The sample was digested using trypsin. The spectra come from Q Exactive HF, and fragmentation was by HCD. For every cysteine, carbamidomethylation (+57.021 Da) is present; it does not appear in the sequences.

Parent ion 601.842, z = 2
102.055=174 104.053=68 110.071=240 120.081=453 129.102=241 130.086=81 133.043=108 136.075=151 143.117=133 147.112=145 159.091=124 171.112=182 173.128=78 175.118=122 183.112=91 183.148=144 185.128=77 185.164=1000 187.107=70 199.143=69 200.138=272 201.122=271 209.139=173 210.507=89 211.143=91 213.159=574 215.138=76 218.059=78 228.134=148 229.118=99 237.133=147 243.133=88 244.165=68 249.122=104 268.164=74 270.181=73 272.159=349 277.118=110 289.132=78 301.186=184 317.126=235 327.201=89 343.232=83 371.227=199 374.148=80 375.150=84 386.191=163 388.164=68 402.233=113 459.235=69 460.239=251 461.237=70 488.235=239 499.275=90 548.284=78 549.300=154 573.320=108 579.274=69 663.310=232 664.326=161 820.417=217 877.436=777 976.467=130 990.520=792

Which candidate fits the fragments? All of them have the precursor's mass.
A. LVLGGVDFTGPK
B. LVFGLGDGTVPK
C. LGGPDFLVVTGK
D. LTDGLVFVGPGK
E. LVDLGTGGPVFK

A. The b and y ions that match come to 10 for A, 5 for B, 3 for C, 3 for D and 3 for E.

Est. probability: 0.99
What each peak is:
m/z 120.081: imm(F)
m/z 129.102: y1-H2O
m/z 130.086: y1-NH3
m/z 143.117: int. LG-CO
m/z 147.112: y1
m/z 171.112: int. LG
m/z 185.164: a2
m/z 213.159: b2
m/z 228.134: int. LGG
m/z 244.165: y2
m/z 249.122: int. FT
m/z 270.181: int. VLG
m/z 301.186: y3
m/z 327.201: int. VLGG
m/z 402.233: y4
m/z 549.300: y5
m/z 664.326: y6
m/z 820.417: y8
m/z 877.436: y9
m/z 990.520: y10